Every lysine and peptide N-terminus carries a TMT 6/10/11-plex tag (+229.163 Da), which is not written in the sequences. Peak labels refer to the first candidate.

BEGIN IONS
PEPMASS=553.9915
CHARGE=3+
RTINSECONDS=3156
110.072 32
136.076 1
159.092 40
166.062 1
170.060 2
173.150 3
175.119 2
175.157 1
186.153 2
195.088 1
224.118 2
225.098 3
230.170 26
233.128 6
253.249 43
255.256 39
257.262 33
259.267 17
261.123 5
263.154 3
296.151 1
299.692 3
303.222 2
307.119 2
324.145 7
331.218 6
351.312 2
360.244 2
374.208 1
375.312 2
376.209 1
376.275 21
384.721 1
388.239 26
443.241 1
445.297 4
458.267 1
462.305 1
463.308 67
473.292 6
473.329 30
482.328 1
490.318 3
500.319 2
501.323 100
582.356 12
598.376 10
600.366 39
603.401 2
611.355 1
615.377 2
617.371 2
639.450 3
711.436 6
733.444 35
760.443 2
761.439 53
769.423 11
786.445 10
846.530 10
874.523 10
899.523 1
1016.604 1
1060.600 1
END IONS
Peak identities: 376.28 = y1 +K; 463.31 = y2 +S; 600.37 = y3 +H; 786.45 = y4 +W; 899.52 = y5 +I; 331.22 = b1 +T; 388.24 = b2 +G; 501.32 = b3 +L; 598.38 = b4 +P; 761.44 = b5 +Y; 874.52 = b6 +I; 1060.60 = b7 +W; 445.30 = y2-H2O; 582.36 = y3-H2O; 769.42 = y4-NH3; 384.72 = y4-H2O++; 303.22 = a1; 360.24 = a2; 473.33 = a3; 733.44 = a5; 846.53 = a6; 225.10 = int HS; 233.13 = int PY-CO; 261.12 = int PY; 296.15 = int WH-CO; 324.15 = int WH; 374.21 = int LPY; 110.07 = imm(H); 136.08 = imm(Y); 159.09 = imm(W); 230.17 = whole tag
Suggested sequence: TGLPYIWHSK
How sure: more likely than not
Other contenders: TGLPYLWHSK (less likely)

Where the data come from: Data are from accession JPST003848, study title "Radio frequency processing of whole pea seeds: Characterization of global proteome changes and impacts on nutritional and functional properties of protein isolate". Taxonomy: Lathyrus oleraceus subsp. oleraceus. Experimental condition: material: seed protein isolate. Proteins were digested with trypsin. Tandem mass spectra were obtained on Q Exactive.